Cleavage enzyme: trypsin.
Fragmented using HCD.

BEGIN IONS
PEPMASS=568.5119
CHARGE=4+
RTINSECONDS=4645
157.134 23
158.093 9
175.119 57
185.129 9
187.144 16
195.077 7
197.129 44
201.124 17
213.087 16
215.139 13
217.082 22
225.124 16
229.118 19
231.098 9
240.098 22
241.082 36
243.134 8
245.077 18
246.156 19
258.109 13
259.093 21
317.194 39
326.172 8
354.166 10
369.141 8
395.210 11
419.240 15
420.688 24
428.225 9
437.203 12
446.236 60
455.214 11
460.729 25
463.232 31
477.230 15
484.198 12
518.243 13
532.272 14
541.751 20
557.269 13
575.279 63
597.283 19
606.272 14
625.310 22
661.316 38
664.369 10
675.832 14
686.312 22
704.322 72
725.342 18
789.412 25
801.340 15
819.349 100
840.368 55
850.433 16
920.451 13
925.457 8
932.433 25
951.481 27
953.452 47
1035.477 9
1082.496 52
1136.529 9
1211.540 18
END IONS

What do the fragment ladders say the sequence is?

In neutral form, the 4+ precursor at m/z 568.5119 has a mass of 2270.018 Da.

The y ladder begins at 19.018 (water plus a proton) and is read from the C-terminus:
y1 175.119: +156.101 = R
y2 246.156: +71.037 = A
y3 317.194: +71.038 = A
y4 446.236: +129.042 = E
y5 575.279: +129.043 = E
y6 704.322: +129.043 = E
y7 819.349: +115.027 = D
y8 932.433: +113.084 = L/I
Last y ion to MH+: 1338.59 = unidentified residues

b ions, from the N-terminus, starting at a proton (1.007):
b? 484.198: +483.191 = unidentified residues
b? 597.283: +113.085 = L/I
b? 725.342: +128.059 = Q
b? 840.368: +115.026 = D
b? 953.452: +113.084 = L/I
b? 1082.496: +129.044 = E
b? 1211.540: +129.044 = E

Across the two ladders, b 1211.540 to the complement of y 932.433: 128.06 = Q

So far the sequence reads [gap 483.191]LQDLEEQLDEEEAAR, with masses in place of the unread parts. Mass does not tell L from I, so L stands for either.

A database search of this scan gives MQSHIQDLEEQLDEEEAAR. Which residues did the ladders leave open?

483.191: MQSH, 483.190 by calculation
Peptide mass: 2270.012 Da (calculated).

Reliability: confident, 99%
Fragment assignments: 158.093 y1-17; 175.119 y1; 201.124 int DL-28; 215.139 int LE-28; 217.082 int DE-28; 225.124 int LE-18; 229.118 int DL; 231.098 int EE-28; 240.098 int EQ-18; 241.082 int EE-18; 243.134 int LE; 245.077 int DE; 246.156 y2; 258.109 int EQ; 259.093 int EE; 317.194 y3; 354.166 b6-18^2; 420.688 b7^2; 428.225 y4-18; 446.236 y4; 477.230 b8^2; 484.198 b4; 541.751 b9^2; 557.269 y5-18; 575.279 y5; 597.283 b5; 606.272 b10^2; 686.312 y6-18; 704.322 y6; 725.342 b6; 801.340 y7-18; 819.349 y7; 840.368 b7; 925.457 a8; 932.433 y8; 953.452 b8; 1082.496 b9; 1211.540 b10